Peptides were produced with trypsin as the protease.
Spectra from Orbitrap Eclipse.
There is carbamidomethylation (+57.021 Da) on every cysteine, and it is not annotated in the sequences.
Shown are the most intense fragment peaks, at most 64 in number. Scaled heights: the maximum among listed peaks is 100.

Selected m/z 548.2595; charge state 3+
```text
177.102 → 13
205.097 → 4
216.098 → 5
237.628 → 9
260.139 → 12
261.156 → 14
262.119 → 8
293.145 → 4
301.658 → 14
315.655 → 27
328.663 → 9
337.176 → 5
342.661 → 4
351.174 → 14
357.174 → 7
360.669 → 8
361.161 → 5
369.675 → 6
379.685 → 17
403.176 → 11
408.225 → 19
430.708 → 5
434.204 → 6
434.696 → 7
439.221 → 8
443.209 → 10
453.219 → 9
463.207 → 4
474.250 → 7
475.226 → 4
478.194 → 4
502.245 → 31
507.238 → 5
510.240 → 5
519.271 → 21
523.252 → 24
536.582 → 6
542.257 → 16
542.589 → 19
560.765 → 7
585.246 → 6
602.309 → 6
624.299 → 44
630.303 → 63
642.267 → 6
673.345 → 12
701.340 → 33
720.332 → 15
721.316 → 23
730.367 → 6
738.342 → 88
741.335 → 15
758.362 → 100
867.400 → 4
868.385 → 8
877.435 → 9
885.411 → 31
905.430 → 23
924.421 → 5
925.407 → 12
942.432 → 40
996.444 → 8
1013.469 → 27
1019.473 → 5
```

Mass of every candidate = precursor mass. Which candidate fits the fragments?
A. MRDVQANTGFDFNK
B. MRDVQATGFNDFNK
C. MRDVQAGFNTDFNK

Choice C (MRDVQAGFNTDFNK). Matched b and y ions stand at 13 for A, 13 for B and 24 for C.

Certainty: 99%
Peak labels: 177.102 (GF-CO internal), 205.097 (GF internal), 216.098 (NT internal), 261.156 (y2+), 262.119 (FN internal), 315.655 (b5++), 342.661 (b6-NH3++), 351.174 (b6++), 360.669 (y6-H2O++), 361.161 (y6-NH3++), 369.675 (y6++), 379.685 (b7++), 403.176 (b3+), 408.225 (y3+), 434.204 (y7-H2O++), 434.696 (y7-NH3++), 443.209 (y7++), 453.219 (b8++), 463.207 (y8-NH3++), 474.250 (a4+), 478.194 (FNTD internal), 502.245 (b4+), 507.238 (y9++), 510.240 (b9++), 523.252 (y4+), 542.257 (precursor-H2O+++), 542.589 (precursor-NH3+++), 560.765 (b10++), 602.309 (a5+), 624.299 (y5+), 630.303 (b5+), 673.345 (a6+), 701.340 (b6+), 720.332 (y6-H2O+), 721.316 (y6-NH3+), 730.367 (a7+), 738.342 (y6+), 741.335 (b7-NH3+), 758.362 (b7+), 867.400 (y7-H2O+), 868.385 (y7-NH3+), 877.435 (a8+), 885.411 (y7+), 905.430 (b8+), 924.421 (y8-H2O+), 925.407 (y8-NH3+), 942.432 (y8+), 996.444 (y9-NH3+), 1013.469 (y9+), 1019.473 (b9+)